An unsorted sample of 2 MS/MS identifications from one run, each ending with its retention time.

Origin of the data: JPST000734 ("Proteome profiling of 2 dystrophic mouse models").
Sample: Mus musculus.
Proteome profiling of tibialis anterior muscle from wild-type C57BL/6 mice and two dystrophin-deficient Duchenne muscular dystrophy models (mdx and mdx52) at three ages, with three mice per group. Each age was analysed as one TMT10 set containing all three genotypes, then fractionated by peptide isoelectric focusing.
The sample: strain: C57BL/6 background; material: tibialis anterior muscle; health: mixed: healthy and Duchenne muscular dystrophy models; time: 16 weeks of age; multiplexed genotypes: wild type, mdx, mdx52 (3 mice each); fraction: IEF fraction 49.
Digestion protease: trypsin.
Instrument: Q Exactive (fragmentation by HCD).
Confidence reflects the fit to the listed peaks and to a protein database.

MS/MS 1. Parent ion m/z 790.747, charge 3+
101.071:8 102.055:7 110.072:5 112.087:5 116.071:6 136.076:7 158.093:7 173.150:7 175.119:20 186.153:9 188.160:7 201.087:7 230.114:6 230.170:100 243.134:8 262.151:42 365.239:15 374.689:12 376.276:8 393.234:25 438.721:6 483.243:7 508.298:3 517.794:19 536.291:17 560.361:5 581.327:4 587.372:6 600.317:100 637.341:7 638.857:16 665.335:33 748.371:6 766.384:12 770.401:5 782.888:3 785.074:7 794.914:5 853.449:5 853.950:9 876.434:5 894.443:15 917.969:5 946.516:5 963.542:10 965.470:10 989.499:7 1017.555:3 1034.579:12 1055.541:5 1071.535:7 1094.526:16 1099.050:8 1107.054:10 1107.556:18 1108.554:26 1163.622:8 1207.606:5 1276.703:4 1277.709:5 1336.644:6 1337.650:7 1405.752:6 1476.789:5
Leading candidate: [+229.1629]-YE[+14.0157]ETQAELEASQK[+229.1629]ESR
Confidence in the match: strong
Fragment annotation: 175.119 [y1]; 262.151 [y2]; 963.542 [y6]; 1034.579 [y7]; 517.794 [y7^2+]; 1163.622 [y8]; 1276.703 [y9]; 638.857 [y9^2+]; 1405.752 [y10]; 1476.789 [y11]; 853.449 [y13^2+]; 917.969 [y14^2+]; 989.499 [y15^2+]; 393.234 [b1]; 536.291 [b2]; 665.335 [b3]; 766.384 [b4]; 894.443 [b5]; 965.470 [b6]; 1094.526 [b7]; 1207.606 [b8]; 1336.644 [b9]; 158.093 [y1-17]; 946.516 [y6-17]; 1017.555 [y7-17]; 748.371 [b4-18]; 876.434 [b5-18]; 365.239 [a1]; 508.298 [a2]; 637.341 [a3]; 785.074 [prec-17^3+]; 201.087 [int AE]; 230.114 [int TQ]; 243.134 [int EL]; 101.071 [imm(Q)]; 102.055 [imm(E)]; 112.087 [imm(R-17)]; 136.076 [imm(Y)]; 230.170 [cleaved tag]; 853.950 [y13^2+ iso1]; 1277.709 [y9 iso1]; 1337.650 [b9 iso1]
RT (min): 34.4

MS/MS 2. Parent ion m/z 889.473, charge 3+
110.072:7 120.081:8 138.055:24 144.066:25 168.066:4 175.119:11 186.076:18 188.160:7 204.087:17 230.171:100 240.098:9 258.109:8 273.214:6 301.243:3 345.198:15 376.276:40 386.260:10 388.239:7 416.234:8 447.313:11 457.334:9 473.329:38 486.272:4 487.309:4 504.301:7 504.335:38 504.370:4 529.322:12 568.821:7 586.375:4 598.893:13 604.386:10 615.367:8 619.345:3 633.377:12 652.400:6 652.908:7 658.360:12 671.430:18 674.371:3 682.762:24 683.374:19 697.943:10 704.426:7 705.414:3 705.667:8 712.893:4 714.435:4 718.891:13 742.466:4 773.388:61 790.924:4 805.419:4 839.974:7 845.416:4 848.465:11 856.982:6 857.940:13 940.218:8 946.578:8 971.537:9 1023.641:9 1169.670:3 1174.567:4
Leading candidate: VK[+229.1629]EQQEVVFNC[+57.0215]EVNTEGAK[+229.1629]
Confidence in the match: strong
Fragment annotation: 376.276 [y1]; 447.313 [y2]; 504.335 [y3]; 633.377 [y4]; 848.465 [y6]; 457.334 [b2]; 586.375 [b3]; 714.435 [b4]; 971.537 [b6]; 486.272 [b6^2+]; 1169.670 [b8]; 487.309 [y3-17]; 615.367 [y4-18]; 240.098 [int EGA-18]; 258.109 [int EGA]; 120.081 [imm(F)]; 230.171 [cleaved tag]
RT (min): 36.1